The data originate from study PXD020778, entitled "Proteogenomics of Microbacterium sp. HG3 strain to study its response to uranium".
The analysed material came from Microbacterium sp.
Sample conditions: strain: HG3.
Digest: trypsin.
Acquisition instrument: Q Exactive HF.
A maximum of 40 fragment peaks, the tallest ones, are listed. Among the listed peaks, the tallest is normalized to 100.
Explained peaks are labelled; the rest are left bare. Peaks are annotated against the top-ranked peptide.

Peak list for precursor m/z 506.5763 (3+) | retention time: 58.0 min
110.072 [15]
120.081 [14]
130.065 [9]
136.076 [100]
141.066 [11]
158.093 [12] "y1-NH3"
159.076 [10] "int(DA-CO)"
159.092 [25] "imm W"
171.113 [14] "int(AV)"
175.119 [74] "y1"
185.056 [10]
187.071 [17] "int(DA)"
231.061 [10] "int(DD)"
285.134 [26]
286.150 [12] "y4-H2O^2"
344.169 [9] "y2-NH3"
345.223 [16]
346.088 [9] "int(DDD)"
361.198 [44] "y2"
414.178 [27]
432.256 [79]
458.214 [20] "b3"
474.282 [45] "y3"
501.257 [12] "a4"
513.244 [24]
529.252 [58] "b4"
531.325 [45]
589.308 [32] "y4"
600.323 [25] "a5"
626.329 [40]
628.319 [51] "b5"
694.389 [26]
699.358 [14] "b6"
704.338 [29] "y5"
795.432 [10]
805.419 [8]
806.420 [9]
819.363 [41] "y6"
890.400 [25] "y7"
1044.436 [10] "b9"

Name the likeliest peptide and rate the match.
- WRDAVADDDLWR, 99%
Looks chimeric with: FHEVLPTYVSGIR [z=3] - b2 285.134, y3 345.223, b3 414.178, y4 432.256, b4 513.244, y5 531.325, b5 626.329, y6 694.389, y7 795.432